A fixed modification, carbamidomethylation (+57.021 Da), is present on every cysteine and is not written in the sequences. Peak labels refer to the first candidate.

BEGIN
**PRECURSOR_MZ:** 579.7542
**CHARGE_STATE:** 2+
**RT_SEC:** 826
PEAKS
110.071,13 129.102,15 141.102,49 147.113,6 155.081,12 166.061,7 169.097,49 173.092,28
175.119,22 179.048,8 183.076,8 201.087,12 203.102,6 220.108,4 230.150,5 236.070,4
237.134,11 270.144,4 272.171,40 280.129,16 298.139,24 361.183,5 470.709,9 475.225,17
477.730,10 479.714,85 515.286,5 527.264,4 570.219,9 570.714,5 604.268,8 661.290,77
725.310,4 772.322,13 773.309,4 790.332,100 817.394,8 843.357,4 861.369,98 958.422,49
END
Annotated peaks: internal-AP-CO 141.102 | internal-AP 169.097 | a2 173.092 | y1 175.119 | b2-H2O 183.076 | b2 201.087 | a3 270.144 | b3-H2O 280.129 | b3 298.139 | y3 361.183 | y9-H2O²⁺ 470.709 | y4 475.225 | y9²⁺ 479.714 | y5 604.268 | y6 661.290 | y7-H2O 772.322 | y7-NH3 773.309 | y7 790.332 | y8-H2O 843.357 | y8 861.369 | y9 958.422
Putative peptide: EAPAEGENGER
Probability correct: 99%
Modified residues: none
Molecular formula: C45H71N15O21
Calculated monoisotopic mass: 1157.4949 Da
Bond coverage: 8 of 10
Protein match: Sodium/potassium/calcium exchanger 1 (SLC24A1, Q28139)
Residues: 755-765
Species: Bos taurus
Neutral mass: 1157.494 Da
Cleavage: one end was not made by the enzyme
Residues the ladder does not order: E1-A2, G9-E10

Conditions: This sample is of Bos taurus origin. Conditions of this sample: material: rod outer segment membranes. The sample was digested using trypsin. How were the spectra acquired? On Orbitrap Exploris 480, using HCD.